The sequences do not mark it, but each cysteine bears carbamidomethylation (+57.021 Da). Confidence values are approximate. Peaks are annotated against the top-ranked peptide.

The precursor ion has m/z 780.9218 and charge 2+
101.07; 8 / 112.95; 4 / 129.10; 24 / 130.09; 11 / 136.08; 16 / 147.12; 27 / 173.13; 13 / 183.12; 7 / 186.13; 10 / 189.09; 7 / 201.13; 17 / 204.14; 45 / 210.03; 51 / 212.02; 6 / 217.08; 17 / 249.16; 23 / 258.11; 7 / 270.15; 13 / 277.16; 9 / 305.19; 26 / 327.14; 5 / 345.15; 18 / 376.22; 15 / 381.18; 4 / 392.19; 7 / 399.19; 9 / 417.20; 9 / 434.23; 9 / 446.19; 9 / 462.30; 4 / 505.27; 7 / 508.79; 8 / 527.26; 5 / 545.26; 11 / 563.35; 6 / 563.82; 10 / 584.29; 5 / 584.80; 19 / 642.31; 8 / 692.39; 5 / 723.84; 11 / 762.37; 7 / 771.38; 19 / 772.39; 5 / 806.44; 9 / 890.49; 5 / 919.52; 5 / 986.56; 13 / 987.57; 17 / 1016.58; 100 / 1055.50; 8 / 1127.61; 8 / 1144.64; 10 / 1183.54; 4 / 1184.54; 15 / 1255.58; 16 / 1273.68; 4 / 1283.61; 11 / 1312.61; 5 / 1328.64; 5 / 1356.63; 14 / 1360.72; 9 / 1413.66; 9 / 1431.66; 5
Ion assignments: [(147.12, "y1 +K"), (462.30, "y4 +TTI"), (563.35, "y5 +T"), (692.39, "y6 +E"), (806.44, "y7 +N"), (919.52, "y8 +L"), (1016.58, "y9 +P"), (508.79, "y9++"), (1144.64, "y10 +Q"), (1273.68, "y11 +E"), (1360.72, "y12 +S"), (201.13, "b2 +VT"), (417.20, "b4 +SE"), (545.26, "b5 +Q"), (129.10, "y1-H2O"), (130.09, "y1-NH3"), (1127.61, "y10-NH3"), (563.82, "y10-H2O++"), (183.12, "b2-H2O"), (270.15, "b3-H2O"), (399.19, "b4-H2O"), (527.26, "b5-H2O"), (173.13, "a2"), (327.14, "int SEQ-H2O"), (345.15, "int SEQ"), (101.07, "immonium Q")]
Interpretation: VTSEQPLNETTTIK
How sure: very high, 99%
Formula: C66H113N17O26
Monoisotopic mass: 1559.8043 Da
Explained intensity: 43%
Bond coverage: 10 of 13
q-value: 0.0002

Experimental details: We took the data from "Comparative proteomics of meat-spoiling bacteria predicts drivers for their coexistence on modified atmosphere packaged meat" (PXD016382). Conditions of this sample: material: bacterial cells; medium: meat simulation medium; time: exponential growth phase. Cleaved with trypsin. Which instrument and fragmentation? Q Exactive HF-X and HCD.